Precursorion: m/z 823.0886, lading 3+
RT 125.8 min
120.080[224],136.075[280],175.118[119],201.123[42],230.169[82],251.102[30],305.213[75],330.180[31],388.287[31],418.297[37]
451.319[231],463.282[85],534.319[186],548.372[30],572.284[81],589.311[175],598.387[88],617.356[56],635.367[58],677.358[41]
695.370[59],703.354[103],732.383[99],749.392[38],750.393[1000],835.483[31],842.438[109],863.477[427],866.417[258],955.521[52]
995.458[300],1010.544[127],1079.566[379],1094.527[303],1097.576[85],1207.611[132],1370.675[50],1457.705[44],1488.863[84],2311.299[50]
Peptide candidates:
1. [+304.2071]-SAATDIFSYLVEYNPSMVR, probability 99%
Mods: a TMTpro tag on the N-terminus | Formula: C105[13C]7H172N24[15N]2O34S | Calculated monoisotopic mass: 2466.2426 Da | Share of listed intensity explained: 82% | Bond coverage: 14 of 18 | Species: Mus musculus
Marked peaks:
- 750.393: b5
- 863.477: b6
- 1079.566: b8-H2O
- 1094.527: y9
- 995.458: y8
- 136.075: imm. Y
- 866.417: y7
- 120.080: imm. F
- 534.319: b3
- 589.311: y5
- 1207.611: y10
- 1010.544: b7
- 175.118: y1
- 703.354: y6
- 732.383: b5-H2O
- 1097.576: b8
- 463.282: b2
- 572.284: y5-NH3
- 305.213: intact tag
- 635.367: b4
- 617.356: b4-H2O
- 1370.675: y11
- 1457.705: y12
- 835.483: a6
- 251.102: int(SY)

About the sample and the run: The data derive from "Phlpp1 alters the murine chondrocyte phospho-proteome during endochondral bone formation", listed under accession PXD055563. Sample origin: Mus musculus. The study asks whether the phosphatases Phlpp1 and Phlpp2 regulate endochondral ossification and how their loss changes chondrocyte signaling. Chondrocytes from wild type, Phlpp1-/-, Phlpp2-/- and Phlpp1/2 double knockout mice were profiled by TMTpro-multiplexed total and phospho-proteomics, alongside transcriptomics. Sample details: material: chondrocytes; extract: total protein (unenriched); fraction: 02. Proteins were proteolysed with trypsin. The instrument used was Orbitrap Fusion Lumos.